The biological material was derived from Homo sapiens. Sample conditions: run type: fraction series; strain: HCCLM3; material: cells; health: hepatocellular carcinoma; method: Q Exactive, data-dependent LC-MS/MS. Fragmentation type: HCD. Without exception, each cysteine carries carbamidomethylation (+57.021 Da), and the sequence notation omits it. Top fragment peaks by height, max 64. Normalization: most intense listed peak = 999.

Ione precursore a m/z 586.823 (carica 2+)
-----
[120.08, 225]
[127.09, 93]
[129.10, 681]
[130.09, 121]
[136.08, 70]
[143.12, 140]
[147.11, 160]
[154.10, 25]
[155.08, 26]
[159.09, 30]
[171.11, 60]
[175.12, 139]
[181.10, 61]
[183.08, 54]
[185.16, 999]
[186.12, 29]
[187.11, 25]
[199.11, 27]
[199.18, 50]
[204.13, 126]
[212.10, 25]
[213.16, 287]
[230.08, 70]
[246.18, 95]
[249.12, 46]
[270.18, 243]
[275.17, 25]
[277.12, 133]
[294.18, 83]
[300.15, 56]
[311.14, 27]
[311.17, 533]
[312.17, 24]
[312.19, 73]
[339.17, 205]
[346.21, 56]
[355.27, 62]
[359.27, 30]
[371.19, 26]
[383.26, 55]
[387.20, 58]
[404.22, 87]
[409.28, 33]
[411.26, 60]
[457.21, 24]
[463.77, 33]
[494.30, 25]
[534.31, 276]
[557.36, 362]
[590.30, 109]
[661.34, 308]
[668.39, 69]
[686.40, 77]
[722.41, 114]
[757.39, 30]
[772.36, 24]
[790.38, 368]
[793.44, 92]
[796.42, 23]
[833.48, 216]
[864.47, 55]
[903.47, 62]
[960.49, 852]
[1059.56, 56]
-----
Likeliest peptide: LVGLEAWTQR
Reliability: 99%
Runners-up: none found
PTMs: none; Molecular formula: C53H85N15O15; Calculated monoisotopic mass: 1171.6350 Da; Intensity explained: 46%; Cleavages seen: 8 of 9
Peak assignments: 143.12 -> internal GL-28 | 159.09 -> imm(W) | 171.11 -> internal GL | 175.12 -> y1 | 185.16 -> a2 | 213.16 -> b2 | 270.18 -> b3 | 300.15 -> internal GLE | 355.27 -> a4 | 371.19 -> internal GLEA | 383.26 -> b4 | 387.20 -> y3-17 | 404.22 -> y3 | 494.30 -> b5-18 | 590.30 -> y4 | 661.34 -> y5 | 790.38 -> y6 | 903.47 -> y7 | 960.49 -> y8 | 1059.56 -> y9